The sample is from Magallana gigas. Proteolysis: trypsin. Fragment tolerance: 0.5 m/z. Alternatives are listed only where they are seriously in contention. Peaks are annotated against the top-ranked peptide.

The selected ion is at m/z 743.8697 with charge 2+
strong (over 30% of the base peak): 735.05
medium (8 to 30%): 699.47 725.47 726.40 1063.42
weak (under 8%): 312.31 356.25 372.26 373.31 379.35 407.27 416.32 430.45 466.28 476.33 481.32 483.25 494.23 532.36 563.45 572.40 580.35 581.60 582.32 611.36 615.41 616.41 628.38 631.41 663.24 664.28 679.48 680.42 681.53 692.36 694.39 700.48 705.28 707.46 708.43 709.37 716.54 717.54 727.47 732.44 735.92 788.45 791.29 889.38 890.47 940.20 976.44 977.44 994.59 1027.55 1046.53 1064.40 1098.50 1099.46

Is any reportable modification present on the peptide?
Yes, it has carbamidomethylation on C8.

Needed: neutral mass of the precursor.
The m/z less the proton mass (1.00728), all multiplied by 2, is 1485.725 Da.

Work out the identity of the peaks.
372.26 y3 +PQK
628.38 y5 +QQ
788.45 y6 +C[Carbamidomethyl]
889.38 y7 +T
976.44 y8 +S
1063.42 y9 +S
699.47 b7
407.27 b4-NH3
494.23 b5-NH3
1098.50 b10-NH3
735.05 precursor-H2O²⁺
373.31 y3 M+1
700.48 b7 M+1
890.47 y7 M+1
977.44 y8 M+1
1064.40 y9 M+1
1099.46 b10-NH3 M+1

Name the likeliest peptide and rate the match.
#1 QPVVSSTC[Carbamidomethyl]QQPQK (high)

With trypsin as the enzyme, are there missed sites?
The peptide contains none.

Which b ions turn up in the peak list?
b7.

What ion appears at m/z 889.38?
For m/z 889.38, the assignment is y7: the last 7 residues (TCQQPQK), charge 1+.

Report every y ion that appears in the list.
y3, y5, y6, y7, y8 and y9.